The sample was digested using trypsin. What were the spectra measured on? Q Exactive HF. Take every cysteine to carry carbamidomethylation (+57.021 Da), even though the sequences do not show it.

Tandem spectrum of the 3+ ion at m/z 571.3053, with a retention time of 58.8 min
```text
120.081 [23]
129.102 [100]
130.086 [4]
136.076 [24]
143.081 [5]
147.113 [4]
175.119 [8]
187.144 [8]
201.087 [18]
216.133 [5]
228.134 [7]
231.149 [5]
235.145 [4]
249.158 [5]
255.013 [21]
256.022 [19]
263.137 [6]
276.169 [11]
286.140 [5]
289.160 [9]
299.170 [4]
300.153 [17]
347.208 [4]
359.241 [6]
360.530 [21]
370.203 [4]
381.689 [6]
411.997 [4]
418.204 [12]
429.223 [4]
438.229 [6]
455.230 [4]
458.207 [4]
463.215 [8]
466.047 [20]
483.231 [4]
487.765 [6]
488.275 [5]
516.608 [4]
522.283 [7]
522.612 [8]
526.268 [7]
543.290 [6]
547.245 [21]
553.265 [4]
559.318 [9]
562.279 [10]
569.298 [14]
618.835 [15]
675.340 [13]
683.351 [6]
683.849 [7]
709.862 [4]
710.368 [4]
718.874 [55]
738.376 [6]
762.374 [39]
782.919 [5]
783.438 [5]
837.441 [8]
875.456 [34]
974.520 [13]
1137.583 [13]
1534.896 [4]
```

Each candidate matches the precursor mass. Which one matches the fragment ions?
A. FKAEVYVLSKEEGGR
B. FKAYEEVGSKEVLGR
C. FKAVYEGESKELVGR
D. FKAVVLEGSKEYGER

Final answer: A, FKAEVYVLSKEEGGR. Match counts for b and y ions: 21 for A, 6 for B, 9 for C and 7 for D.

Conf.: 0.99
Explained peaks:
120.081	imm. F
136.076	imm. Y
175.119	y1
201.087	int. AE
216.133	int. SK
235.145	int. VY-CO
263.137	int. VY
276.169	b2
289.160	y3
300.153	int. AEV
347.208	b3
381.689	y7^2
418.204	y4
429.223	y8-H2O^2
438.229	y8^2
463.215	int. AEVY
487.765	y9^2
522.283	y14^3
547.245	y5
569.298	y10^2
618.835	y11^2
675.340	y6
683.351	y12^2
683.849	y12^2 13C
709.862	y13-H2O^2
710.368	y13-H2O^2 13C
718.874	y13^2
738.376	b6
762.374	y7
782.919	y14^2
837.441	b7
875.456	y8
974.520	y9
1137.583	y10